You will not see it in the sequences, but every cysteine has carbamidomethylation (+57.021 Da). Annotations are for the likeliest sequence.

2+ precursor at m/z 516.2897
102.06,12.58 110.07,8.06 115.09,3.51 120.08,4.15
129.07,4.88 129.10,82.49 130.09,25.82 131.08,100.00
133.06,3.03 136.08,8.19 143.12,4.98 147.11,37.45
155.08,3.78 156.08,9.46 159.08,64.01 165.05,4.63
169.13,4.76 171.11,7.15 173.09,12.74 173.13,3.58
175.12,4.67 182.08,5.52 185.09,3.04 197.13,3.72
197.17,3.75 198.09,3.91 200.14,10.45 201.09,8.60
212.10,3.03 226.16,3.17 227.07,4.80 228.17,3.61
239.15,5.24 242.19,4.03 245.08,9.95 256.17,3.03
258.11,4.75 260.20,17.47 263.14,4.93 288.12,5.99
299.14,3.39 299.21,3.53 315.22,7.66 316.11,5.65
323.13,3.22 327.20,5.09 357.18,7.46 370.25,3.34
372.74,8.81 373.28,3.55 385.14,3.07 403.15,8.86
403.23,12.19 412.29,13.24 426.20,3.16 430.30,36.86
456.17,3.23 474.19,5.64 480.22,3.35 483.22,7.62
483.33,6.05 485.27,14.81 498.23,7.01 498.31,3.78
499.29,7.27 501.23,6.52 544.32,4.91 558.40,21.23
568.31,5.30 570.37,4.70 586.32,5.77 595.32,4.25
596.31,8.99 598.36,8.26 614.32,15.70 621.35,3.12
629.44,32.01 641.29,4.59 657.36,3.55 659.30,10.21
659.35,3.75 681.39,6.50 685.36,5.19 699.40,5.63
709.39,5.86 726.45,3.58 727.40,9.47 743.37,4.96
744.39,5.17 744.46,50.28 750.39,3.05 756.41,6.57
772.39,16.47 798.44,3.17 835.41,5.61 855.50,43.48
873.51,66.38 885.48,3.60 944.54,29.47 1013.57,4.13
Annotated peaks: 147.11: y1+, 260.20: y2+, 373.28: y3+, 430.30: y4+, 558.40: y5+, 629.44: y6+, 315.22: y6++, 744.46: y7+, 372.74: y7++, 873.51: y8+, 944.54: y9+, 159.08: b2+, 288.12: b3+, 403.15: b4+, 474.19: b5+, 659.30: b7+, 772.39: b8+, 885.48: b9+, 129.10: y1-H2O+, 130.09: y1-NH3+, 242.19: y2-H2O+, 412.29: y4-H2O+, 726.45: y7-H2O+, 855.50: y8-H2O+, 385.14: b4-H2O+, 456.17: b5-H2O+, 641.29: b7-H2O+, 131.08: a2+, 744.39: a8+, 143.12: internal-GL-CO, 171.11: internal-GL, 173.09: internal-AE-CO, 200.14: internal-AK, 201.09: internal-AE, 227.07: internal-ED-H2O, 245.08: internal-ED, 299.21: internal-KGL, 316.11: internal-AED, 370.25: internal-AKGL, 102.06: Imm-E
Top hit: SAEDAKGLLK
Chance of being right: 99%
Molecular formula: C44H78N12O16 | Matched intensity: 71% | Cleavages seen: 9 of 9 | Observed mass: 1030.565 Da | Cleavage: one end was not made by the enzyme | Order not fixed by the main ion series: none

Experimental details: Sample origin: Caenorhabditis elegans. The sample: strain: syp-4::ha(ie29); gfp::cosa-1(meIs8); genotype: HA-tagged SYP-4, GFP-tagged COSA-1; material: meiotic nuclei from germline; time: young adult (48 hours after L1); medium: peptone-enriched nematode growth medium with E. coli OP50; treatment: bait: anti-HA antibody (SYP-4::HA); extract: anti-HA immunoprecipitation, in-gel digestion. Peptides were produced with chymotrypsin as the protease.